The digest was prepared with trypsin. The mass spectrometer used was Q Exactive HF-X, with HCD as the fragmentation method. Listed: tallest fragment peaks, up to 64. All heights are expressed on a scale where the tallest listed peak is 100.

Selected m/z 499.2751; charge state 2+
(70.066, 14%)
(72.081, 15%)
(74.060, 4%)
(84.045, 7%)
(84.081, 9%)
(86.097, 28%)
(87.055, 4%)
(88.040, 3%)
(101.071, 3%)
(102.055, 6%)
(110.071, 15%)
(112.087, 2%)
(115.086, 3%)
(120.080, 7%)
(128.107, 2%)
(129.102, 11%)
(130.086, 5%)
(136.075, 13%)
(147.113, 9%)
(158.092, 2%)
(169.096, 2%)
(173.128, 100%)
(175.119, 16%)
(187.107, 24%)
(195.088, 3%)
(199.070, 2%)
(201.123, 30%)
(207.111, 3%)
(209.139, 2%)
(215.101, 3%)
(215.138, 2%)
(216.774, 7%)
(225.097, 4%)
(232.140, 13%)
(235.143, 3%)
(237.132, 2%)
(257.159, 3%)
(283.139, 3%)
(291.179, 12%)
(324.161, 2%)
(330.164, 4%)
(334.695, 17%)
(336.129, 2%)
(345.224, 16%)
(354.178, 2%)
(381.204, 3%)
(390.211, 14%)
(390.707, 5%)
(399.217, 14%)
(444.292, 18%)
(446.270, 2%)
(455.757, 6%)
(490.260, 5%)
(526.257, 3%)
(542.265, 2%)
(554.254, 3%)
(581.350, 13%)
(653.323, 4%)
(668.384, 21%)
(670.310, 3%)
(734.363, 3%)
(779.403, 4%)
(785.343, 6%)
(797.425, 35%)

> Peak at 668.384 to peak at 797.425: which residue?
Delta = 129.041; match: glutamate (E) (residue mass 129.043).

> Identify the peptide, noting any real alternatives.
  SIESHVIGR (prob. 0.99)

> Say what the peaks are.
72.081 Imm-V | 84.045 Imm-E-H2O | 86.097 Imm-L/I | 102.055 Imm-E | 110.071 Imm-H | 112.087 Imm-R-NH3 | 158.092 y1-NH3 | 173.128 a2 | 175.119 y1 | 201.123 b2 | 209.139 int. HV-CO | 225.097 int. SH | 232.140 y2 | 237.132 int. HV | 291.179 y5++ | 330.164 b3 | 334.695 y6++ | 345.224 y3 | 390.211 y7-H2O++ | 390.707 y7-NH3++ | 399.217 y7++ | 444.292 y4 | 455.757 y8++ | 526.257 a5 | 554.254 b5 | 581.350 y5 | 653.323 b6 | 668.384 y6 | 797.425 y7